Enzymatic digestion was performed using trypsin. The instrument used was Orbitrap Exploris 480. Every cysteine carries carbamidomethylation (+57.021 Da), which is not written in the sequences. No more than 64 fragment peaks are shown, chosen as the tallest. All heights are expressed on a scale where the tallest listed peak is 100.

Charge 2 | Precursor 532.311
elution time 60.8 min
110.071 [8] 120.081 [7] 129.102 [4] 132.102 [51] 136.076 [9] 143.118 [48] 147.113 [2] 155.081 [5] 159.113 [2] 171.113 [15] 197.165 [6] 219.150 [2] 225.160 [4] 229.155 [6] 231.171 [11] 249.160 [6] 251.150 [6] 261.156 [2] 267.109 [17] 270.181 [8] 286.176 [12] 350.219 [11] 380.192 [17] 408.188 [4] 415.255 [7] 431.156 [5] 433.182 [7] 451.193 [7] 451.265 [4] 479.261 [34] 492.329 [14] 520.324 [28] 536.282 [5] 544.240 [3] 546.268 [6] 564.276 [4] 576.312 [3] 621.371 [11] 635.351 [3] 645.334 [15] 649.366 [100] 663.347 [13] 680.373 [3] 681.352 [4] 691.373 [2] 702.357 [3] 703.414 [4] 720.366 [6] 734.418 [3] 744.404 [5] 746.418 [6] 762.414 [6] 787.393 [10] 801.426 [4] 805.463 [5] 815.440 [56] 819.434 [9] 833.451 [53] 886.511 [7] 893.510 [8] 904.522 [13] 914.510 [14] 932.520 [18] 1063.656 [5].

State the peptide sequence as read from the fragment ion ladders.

The precursor ion at m/z 532.311 carries charge 2+, so its neutral mass is 1062.607 Da.

y series, C-terminal residue first, counted from water plus a proton (19.018):
y1 132.102: +113.084 = L/I
y2 231.171: +99.069 = V
y4 415.255: +184.084 = a gap that may be P + S (this step gives no order)
y6 681.352: +266.097 = a gap that may be E + H (this step gives no order)
y8 893.510: +212.158 = a gap that may be L/I + V (this step gives no order)
Delta (MH+ - last y): 170.10 = a gap that may be A + V, or G + L/I (this step gives no order)

b series (read from the N-terminus; start 1.007, a proton):
b2 171.113: +170.106 = a gap that may be A + V, or G + L/I (this step gives no order)
b3 270.181: +99.068 = V
b5 520.324: +250.143 = a gap that may be H + L/I (this step gives no order)
b6 649.366: +129.042 = E
b7 746.418: +97.052 = P
b8 833.451: +87.033 = S
b9 932.520: +99.069 = V
Subtracting water and the last b ion from MH+: 113.08 = L/I

Across the two ladders, b 270.181 to the complement of y 681.352: 113.09 = L/I
Across the two ladders, b 520.324 to the complement of y 681.352: 137.05 = H

Result: <170.106>VLHEPSVL, incomplete where a mass is shown. L = Leu or Ile.

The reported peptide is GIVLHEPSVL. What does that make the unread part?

170.106: GI, 170.106 by calculation
Its calculated mass is 1062.607 Da, and the precursor gives 1062.607.

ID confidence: confident, 99%
Explained peaks:
mz,ion
132.102,y1
231.171,y2
415.255,y4
681.352,y6
893.510,y8
171.113,b2
270.181,b3
520.324,b5
649.366,b6
746.418,b7
833.451,b8
932.520,b9
663.347,y6-H2O
815.440,b8-H2O
914.510,b9-H2O
143.118,a2
492.329,a5
621.371,a6
904.522,a9
251.150,int LH
267.109,int HE
350.219,int VLH
380.192,int LHE
451.193,int HEPS
479.261,int VLHE
110.071,Imm-H